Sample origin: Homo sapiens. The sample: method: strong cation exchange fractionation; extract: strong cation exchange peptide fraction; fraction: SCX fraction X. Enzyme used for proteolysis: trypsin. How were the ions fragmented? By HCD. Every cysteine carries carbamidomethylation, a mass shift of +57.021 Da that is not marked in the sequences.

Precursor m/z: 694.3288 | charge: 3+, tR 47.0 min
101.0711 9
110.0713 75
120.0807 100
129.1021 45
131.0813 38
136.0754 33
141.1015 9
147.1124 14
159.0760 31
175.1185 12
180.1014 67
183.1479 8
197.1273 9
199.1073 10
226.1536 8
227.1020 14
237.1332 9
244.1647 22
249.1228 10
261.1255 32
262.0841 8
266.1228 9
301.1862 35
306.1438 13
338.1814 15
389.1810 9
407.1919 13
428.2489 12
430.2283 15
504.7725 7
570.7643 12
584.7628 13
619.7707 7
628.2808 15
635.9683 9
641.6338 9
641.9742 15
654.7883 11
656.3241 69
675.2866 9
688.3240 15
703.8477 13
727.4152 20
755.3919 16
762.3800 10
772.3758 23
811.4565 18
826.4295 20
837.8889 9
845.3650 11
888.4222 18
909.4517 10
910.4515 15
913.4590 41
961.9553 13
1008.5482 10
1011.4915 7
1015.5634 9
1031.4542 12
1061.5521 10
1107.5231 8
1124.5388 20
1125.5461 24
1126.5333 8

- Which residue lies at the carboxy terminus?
  Lysine (K).

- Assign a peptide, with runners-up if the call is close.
  SAFTMHVEAGHSAVPEEGPK
Reliability: 99%
Could also be: none close

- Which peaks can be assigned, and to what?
  147.11 -> y1, 244.16 -> y2, 301.19 -> y3, 430.23 -> y4, 656.32 -> y6, 755.39 -> y7, 826.43 -> y8, 913.46 -> y9, 703.85 -> y14^2+, 772.38 -> y15^2+, 837.89 -> y16^2+, 888.42 -> y17^2+, 961.96 -> y18^2+, 641.63 -> y18^3+, 159.08 -> b2, 306.14 -> b3, 407.19 -> b4, 675.29 -> b6, 1031.45 -> b10, 584.76 -> b11^2+, 628.28 -> b12^2+, 129.10 -> y1-H2O, 226.15 -> y2-H2O, 389.18 -> b4-H2O, 654.79 -> b13-H2O^2+, 131.08 -> a2, 688.32 -> p-H2O^3+, 197.13 -> internal-VP, 199.11 -> internal-PE-CO, 227.10 -> internal-PE, 237.13 -> internal-HV, 249.12 -> internal-FT, 266.12 -> internal-AGH, 110.07 -> immonium H, 120.08 -> immonium F, 641.97 -> y18^3+ isotope